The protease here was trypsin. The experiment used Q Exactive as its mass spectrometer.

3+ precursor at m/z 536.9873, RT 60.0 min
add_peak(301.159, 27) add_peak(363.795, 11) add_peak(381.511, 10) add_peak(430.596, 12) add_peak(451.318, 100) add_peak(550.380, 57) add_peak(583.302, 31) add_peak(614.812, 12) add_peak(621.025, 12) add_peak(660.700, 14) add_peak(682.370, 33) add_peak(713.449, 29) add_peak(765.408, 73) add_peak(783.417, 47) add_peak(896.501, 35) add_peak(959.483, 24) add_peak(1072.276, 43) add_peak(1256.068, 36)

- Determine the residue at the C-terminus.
  Lysine, written K.

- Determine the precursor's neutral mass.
  1607.940 Da [(m/z − 1.00728) × 3].

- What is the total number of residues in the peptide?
  It has 8 residues.

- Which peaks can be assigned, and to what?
  451.318 = y1 +K(tmtpro), 550.380 = y2 +V, 713.449 = y3 +Y, 583.302 = b2 +(tmtpro)-DY, 682.370 = b3 +V, 783.417 = b4 +T, 896.501 = b5 +L, 765.408 = b4-H2O

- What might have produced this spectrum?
  (tmtpro)-DYVTLYVK(tmtpro)
Confidence: 0.99

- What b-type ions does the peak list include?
  b2, b3, b4 and b5.

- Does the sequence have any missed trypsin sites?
  Count: 0.